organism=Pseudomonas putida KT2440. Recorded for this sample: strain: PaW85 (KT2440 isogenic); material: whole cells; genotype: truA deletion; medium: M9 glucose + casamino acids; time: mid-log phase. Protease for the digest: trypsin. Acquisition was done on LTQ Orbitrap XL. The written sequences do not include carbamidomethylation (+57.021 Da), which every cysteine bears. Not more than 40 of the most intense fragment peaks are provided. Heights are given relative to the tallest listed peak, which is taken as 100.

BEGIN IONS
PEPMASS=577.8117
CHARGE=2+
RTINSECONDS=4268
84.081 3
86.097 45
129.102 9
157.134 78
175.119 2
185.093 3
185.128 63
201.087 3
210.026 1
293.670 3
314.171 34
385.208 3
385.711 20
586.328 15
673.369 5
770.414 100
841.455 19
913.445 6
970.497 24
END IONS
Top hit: AIEAPSPNTVR, confident, 99%
PTMs: none
Explained intensity: 96%
Bonds covered: 6 of 10
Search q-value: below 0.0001
From protein: Periplasmic dipeptide transport protein (dppA-IV, Q88C98)
Position in protein: 147-157
Precursor neutral mass: 1153.609 Da
Peak assignments: 86.10 = L/I immonium | 157.13 = a(2) | 175.12 = y(1) | 185.09 = int(PS) | 185.13 = b(2) | 201.09 = int(EA) | 293.67 = y(5)^2+ | 314.17 = b(3) | 385.21 = b(4) | 385.71 = y(7)^2+ | 586.33 = y(5) | 673.37 = y(6) | 770.41 = y(7) | 841.46 = y(8) | 970.50 = y(9)